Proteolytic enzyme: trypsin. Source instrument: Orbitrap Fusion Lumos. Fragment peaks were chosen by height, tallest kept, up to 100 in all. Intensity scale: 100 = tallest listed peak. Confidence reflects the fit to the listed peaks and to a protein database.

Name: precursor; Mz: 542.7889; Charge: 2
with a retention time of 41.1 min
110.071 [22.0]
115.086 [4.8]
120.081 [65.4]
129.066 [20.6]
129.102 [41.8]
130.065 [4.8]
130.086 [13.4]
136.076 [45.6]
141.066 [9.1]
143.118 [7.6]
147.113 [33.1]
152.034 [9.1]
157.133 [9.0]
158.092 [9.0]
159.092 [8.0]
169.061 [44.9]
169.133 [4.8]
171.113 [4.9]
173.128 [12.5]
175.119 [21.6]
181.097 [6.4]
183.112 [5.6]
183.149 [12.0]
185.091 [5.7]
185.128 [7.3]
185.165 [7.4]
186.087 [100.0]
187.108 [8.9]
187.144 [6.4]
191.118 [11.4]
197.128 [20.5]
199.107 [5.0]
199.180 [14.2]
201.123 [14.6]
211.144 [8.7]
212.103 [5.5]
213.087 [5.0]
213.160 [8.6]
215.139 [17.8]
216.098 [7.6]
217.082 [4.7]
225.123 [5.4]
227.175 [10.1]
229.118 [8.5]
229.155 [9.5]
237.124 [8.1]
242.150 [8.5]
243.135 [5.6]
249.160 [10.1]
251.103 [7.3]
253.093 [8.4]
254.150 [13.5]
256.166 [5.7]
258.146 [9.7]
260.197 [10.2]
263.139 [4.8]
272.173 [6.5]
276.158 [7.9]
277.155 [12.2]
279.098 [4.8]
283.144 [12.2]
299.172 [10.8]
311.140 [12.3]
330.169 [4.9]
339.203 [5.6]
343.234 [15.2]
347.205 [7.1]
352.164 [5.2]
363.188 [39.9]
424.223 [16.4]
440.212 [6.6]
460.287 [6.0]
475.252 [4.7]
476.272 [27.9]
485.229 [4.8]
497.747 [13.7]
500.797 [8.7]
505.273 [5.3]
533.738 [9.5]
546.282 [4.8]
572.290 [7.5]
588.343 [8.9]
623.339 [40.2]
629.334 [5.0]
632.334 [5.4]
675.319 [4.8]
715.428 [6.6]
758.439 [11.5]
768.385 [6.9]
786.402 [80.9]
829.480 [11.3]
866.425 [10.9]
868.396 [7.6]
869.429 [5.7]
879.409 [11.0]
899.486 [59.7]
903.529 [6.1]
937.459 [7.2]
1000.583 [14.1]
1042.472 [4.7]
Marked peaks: 186.087 b2, 786.402 y6, 120.081 immonium F, 899.486 y7, 136.076 immonium Y, 169.061 b2-NH3, 129.102 y1-H2O, 623.339 y5, 363.188 y3, 147.113 y1, 476.272 y4, 424.223 int. IYF, 201.123 int. LS, 130.086 y1-NH3, 173.128 int. LS-CO, 311.140 int. YF, 283.144 int. YF-CO, 277.155 int. IY, 299.172 b3, 249.160 int. IY-CO, 258.146 y2-H2O, 158.092 a2, 242.150 int. QI, 276.158 y2, 183.112 int. LS-H2O, 505.273 y8-H2O²⁺, 330.169 int. LSE, 217.082 int. SE
Peptide: GQIYFLSEK [high]
PTMs: none
Formula: C51H77N11O15
Calculated monoisotopic mass: 1083.5601 Da
Mass error: +2.9 ppm
Intensity explained: 55%
Bonds covered: 7 of 8
Measured neutral mass: 1083.563 Da
Residues whose order the peaks leave open: G1-Q2